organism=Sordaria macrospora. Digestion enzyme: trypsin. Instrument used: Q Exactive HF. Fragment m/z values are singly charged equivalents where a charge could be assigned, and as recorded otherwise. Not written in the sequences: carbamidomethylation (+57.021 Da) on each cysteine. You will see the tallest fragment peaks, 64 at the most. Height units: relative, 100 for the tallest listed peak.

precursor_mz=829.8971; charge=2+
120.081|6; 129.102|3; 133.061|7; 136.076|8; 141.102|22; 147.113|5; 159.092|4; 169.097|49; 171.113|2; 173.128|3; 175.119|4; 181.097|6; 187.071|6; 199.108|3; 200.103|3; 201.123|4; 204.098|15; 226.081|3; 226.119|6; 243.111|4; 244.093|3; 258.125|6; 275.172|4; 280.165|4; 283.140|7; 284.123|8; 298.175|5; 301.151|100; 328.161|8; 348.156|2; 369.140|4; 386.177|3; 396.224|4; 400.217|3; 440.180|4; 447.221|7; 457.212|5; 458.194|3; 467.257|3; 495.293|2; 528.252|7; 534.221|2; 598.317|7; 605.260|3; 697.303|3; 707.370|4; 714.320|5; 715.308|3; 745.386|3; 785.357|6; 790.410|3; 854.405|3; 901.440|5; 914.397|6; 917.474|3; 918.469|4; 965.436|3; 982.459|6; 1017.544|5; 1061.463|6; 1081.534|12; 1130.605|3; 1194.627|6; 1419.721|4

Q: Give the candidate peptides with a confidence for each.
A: AWAQAN(+0.98)AAEFPTVPAN
Match confidence: good, 95%

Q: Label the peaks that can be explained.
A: y1 at 133.061, y2 at 204.098, y3 at 301.151, y4 at 400.217, y6 at 598.317, y7 at 745.386, b2 at 258.125, b4 at 457.212, b5 at 528.252, b7 at 714.320, b8 at 785.357, b9 at 914.397, b10 at 1061.463, y2-17 at 187.071, y3-18 at 283.140, y3-17 at 284.123, b7-17 at 697.303, int PA-28 at 141.102, int PA at 169.097, int PT-28 at 171.113, int TV-28 at 173.128, int PT-18 at 181.097, int PT at 199.108, int AQ at 200.103, int TV at 201.123, int PTV-18 at 280.165, int PTV at 298.175, int AEF at 348.156, immonium F at 120.081, immonium W at 159.092

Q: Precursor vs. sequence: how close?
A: We calculate m/z 829.8941, so the error is +3.6 ppm.

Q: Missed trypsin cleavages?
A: None were missed.